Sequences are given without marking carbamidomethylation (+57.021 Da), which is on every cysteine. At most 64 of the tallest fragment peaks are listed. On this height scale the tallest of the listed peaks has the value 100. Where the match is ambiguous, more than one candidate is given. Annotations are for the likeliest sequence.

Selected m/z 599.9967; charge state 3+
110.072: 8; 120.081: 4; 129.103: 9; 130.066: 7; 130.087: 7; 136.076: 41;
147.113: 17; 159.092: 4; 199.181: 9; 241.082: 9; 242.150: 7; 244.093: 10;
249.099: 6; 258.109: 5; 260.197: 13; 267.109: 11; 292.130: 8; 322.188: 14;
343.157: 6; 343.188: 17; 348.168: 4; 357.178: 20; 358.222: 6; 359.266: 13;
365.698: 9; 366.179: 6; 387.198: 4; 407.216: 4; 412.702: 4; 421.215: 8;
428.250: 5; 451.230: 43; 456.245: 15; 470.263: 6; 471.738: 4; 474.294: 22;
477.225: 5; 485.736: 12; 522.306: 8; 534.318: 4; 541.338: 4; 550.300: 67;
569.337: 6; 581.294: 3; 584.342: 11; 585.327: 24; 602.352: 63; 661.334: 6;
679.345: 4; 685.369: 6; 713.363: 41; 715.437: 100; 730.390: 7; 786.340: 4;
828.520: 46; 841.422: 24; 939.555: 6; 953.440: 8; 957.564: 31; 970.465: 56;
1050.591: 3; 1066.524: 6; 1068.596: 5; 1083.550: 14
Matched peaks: y1 +K = 147.113, y2 +L = 260.197, y3 +V = 359.266, y4 +D = 474.294, y5 +Q = 602.352, y6 +I = 715.437, y6(2+) = 358.222, y7 +L = 828.520, y8 +E = 957.564, b3 +AIH = 322.188, b4 +E = 451.230, b5 +V = 550.300, b6 +Y = 713.363, b7 +Q = 841.422, b7(2+) = 421.215, b8 +E = 970.465, b8(2+) = 485.736, b9 +L = 1083.550, y1-H2O = 129.103, y1-NH3 = 130.087, y5-H2O = 584.342, y5-NH3 = 585.327, y8-H2O = 939.555, y9-NH3 = 1068.596, y12-NH3(2+) = 730.390, b7-NH3(2+) = 412.702, b8-NH3 = 953.440, b8-NH3(2+) = 477.225, b9-NH3 = 1066.524, a5 = 522.306, a6 = 685.369, int(IQ) = 242.150, int(QD) = 244.093, int(HE-H2O) = 249.099, int(QE) = 258.109, int(HE) = 267.109, int(YQ) = 292.130, int(HEV-H2O) = 348.168, int(IQD) = 357.178, int(HEV) = 366.179, int(IQDV) = 456.245, int(LIQD) = 470.263, H immonium = 110.072, Y immonium = 136.076
Top hit: AIHEVYQELIQDVLK, 0.99
Chemical formula: C82H132N20O25 | Monoisotopic mass: 1796.9672 Da | Matched intensity: 88% | Protein: Differentially expressed in FDCP 6 homolog (DEF6, Q9H4E7) | Protein positions: 205-219 | Organism: Homo sapiens | Order not fixed by the main ion series: A1-H3

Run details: organism=Homo sapiens. Method used for fragmentation: HCD.